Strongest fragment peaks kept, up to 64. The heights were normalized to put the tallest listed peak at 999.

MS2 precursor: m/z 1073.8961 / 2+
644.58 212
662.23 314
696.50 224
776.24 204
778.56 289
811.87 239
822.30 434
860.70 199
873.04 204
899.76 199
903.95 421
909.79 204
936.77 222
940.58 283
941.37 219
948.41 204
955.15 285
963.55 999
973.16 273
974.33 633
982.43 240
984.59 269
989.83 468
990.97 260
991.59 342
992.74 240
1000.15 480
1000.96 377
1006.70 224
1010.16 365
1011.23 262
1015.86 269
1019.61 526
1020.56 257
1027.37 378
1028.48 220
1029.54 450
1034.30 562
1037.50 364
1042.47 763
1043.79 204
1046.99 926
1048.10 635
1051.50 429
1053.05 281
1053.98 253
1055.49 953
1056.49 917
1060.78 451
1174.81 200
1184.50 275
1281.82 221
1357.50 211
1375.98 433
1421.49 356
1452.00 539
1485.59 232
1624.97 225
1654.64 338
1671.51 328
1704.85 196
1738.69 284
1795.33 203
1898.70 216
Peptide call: (cam)-YAALSVDGEDEDEGDDC(cam)TE
How sure: 0.35
Observed mass: 2145.778 Da
Peak identities:
m/z 963.55: b9
m/z 1671.51: y15
m/z 662.23: b6
m/z 1738.69: b16
m/z 1184.50: y10
m/z 1485.59: y13
m/z 1898.70: b17

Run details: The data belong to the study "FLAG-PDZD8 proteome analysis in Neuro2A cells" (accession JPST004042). The sample originates from Mus musculus. The sample: strain: Neuro2A; material: cells; extract: anti-FLAG immunoprecipitate, SDS-PAGE separated. Peptides were produced with trypsin as the protease. Instrument of acquisition: LTQ Orbitrap. MS2 resolution: low (0.5 m/z tolerance).